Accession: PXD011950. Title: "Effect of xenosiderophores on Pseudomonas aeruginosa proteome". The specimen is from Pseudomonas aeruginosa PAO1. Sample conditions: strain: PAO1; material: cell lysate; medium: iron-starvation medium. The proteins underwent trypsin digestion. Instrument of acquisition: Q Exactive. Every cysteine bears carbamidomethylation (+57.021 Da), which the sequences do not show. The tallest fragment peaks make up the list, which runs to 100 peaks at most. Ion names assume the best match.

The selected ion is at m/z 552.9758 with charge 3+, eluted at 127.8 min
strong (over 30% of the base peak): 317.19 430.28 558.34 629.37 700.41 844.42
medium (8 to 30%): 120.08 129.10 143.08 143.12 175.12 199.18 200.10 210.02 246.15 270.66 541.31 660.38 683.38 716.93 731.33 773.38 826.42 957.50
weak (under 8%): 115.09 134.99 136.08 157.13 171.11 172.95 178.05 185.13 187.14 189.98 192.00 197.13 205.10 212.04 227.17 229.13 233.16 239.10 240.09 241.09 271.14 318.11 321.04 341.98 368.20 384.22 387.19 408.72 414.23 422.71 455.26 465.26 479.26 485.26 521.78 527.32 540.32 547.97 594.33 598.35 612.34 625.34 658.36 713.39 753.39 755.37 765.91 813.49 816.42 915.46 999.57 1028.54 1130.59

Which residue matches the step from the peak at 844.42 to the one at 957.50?
The residue mass of leucine or isoleucine (L/I) is 113.08, which matches the gap of 113.08.

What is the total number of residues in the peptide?
16 residues long.

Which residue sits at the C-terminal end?
Arginine (R)

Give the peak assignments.
y1 +R	175.12
y2 +A	246.15
y3 +A	317.19
y4 +L	430.28
y5 +Q	558.34
y6 +A	629.37
y7 +A	700.41
y8 +I	813.49
y11 +MDA	1130.59
b2 +IG	171.11
b4 +DK	414.23
b5 +L	527.32
b6 +M	658.36
b7 +D	773.38
b7^2	387.19
b8 +A	844.42
b8^2	422.71
b9 +I	957.50
b9^2	479.26
b10 +A	1028.54
y2-NH3	229.13
y5-NH3	541.31
y6-NH3	612.34
y7-NH3	683.38
b7-H2O	755.37
a2	143.12
a8	816.42
internal AA-CO	115.09
internal AA	143.08
internal AI-CO	157.13
internal AI	185.13
internal AQ	200.10
internal AAQ	271.14
internal MDA	318.11
internal IAAQ	384.22

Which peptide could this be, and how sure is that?
IGDKLMDAIAAQLAAR (0.99)